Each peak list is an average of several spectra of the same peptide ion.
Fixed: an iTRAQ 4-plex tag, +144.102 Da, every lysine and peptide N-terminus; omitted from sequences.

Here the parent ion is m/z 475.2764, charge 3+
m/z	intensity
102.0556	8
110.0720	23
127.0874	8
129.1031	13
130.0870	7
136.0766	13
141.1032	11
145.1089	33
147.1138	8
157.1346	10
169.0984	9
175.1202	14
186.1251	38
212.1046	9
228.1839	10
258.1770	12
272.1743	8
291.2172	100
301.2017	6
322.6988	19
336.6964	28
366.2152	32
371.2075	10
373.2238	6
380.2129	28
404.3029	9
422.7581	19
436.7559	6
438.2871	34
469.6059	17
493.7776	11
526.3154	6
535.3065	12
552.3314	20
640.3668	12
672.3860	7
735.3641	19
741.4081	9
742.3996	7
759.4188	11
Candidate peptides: {"IREESLNFK": "very strong"}
Theoretical neutral mass: 1422.8074 Da
Share of listed intensity explained: 54%
Backbone bonds with an ion: 6 of 8
Order not fixed by the main ion series: I1-E3
Marked peaks: {"immonium E": 102.0556, "cleaved tag": 145.1089, "b3^2": 272.1743, "y1": 291.2172, "b4^2": 336.6964, "b5-H2O^2": 371.2075, "b5^2": 380.2129, "b6^2": 436.7559, "y2": 438.2871, "p-NH3^3": 469.6059, "b7^2": 493.7776, "b3-NH3": 526.3154, "y3-NH3": 535.3065, "y3": 552.3314, "b4": 672.3860, "b5-H2O": 741.4081, "b5-H2O iso1": 742.3996, "b5": 759.4188}

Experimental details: The sample originates from Plasmodium falciparum. Fragmented using HCD.